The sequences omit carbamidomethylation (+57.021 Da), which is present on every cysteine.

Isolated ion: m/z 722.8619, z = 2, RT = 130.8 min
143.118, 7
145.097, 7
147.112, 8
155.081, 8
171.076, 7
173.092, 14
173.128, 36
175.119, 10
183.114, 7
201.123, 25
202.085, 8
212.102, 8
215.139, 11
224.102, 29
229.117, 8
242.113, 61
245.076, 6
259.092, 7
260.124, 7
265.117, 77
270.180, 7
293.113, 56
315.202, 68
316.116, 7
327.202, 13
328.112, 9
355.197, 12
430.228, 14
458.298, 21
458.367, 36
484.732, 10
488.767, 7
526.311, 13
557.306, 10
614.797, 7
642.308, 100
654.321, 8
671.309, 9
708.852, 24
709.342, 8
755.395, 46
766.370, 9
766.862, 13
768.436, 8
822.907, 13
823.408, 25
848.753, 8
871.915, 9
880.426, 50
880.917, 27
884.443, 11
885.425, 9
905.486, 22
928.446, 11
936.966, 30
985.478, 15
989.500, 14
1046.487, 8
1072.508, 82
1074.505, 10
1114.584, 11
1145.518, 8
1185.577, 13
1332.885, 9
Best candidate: ATSISTQ(+0.98)LPDDPAK
Chance of being right: 99%
PTMs: deamidation on Q7
Share of listed intensity explained: 39%
Backbone bonds with an ion: 10 of 13
Protein match: Dynactin subunit 4 (DCTN4, Q9UJW0)
Protein positions: 87-100
Species: Homo sapiens
Neutral mass: 1443.709 Da
Order not shown by the fragments: A1-T2, P9-D10, P12-A13
What each peak is: 145.097 [a2] | 147.112 [y1] | 155.081 [b2-H2O] | 173.092 [b2] | 201.123 [y2-NH3] | 242.113 [b3-H2O] | 260.124 [b3] | 315.202 [y3] | 328.112 [int. PDD] | 355.197 [b4-H2O] | 430.228 [y4] | 484.732 [y9-NH3++] | 642.308 [y6] | 755.395 [y7] | 884.443 [y8] | 985.478 [y9] | 1072.508 [y10]

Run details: Species of origin: Homo sapiens. SILAC arginine labelling, urea lysis, 1:1 mixing, Lys-C and trypsin digestion, HILIC peptide fractionation, nano reversed-phase C18 50 cm column LC-MS/MS on a Q Exactive, Top10 data-dependent acquisition. Experimental condition: strain: U2OS; material: whole cell lysate; method: SILAC (light vs heavy arginine), Q Exactive Top10 DDA. Digestion enzyme: trypsin. Fragmentation method: HCD.